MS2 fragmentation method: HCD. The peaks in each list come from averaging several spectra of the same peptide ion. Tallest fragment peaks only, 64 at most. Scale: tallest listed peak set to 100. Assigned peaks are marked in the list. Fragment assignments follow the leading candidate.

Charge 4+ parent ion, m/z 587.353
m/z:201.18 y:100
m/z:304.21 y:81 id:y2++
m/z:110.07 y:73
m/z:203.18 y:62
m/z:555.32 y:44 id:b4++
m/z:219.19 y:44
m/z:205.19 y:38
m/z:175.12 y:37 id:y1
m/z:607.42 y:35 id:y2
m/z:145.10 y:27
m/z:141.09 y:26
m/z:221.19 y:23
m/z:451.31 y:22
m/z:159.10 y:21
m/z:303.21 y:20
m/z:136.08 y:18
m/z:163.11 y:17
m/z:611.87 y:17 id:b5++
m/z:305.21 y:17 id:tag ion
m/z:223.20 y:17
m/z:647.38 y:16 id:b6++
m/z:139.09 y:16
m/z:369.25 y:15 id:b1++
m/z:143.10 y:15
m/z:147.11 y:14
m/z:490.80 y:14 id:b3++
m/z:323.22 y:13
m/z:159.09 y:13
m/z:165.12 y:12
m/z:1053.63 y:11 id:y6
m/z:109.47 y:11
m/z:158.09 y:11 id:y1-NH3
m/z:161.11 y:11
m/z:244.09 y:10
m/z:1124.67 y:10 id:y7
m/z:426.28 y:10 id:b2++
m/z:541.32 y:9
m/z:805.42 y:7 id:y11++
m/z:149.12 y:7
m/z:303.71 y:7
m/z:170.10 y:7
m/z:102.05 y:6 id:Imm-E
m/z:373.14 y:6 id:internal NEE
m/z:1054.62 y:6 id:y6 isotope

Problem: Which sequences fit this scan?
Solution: (itraq8)-K(itraq8)NEEIAAFLDK(itraq8)R (confidence 0.99)

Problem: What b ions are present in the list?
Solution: b1, b2, b3, b4, b5 and b6.

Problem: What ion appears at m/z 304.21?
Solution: What appears at m/z 304.21 is y2++, namely the last 2 residues (KR), charge 2+.

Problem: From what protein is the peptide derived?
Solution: Polyprotein of EF-Ts, chloroplastic (PETs, Q9SZD6), residues 347 to 358.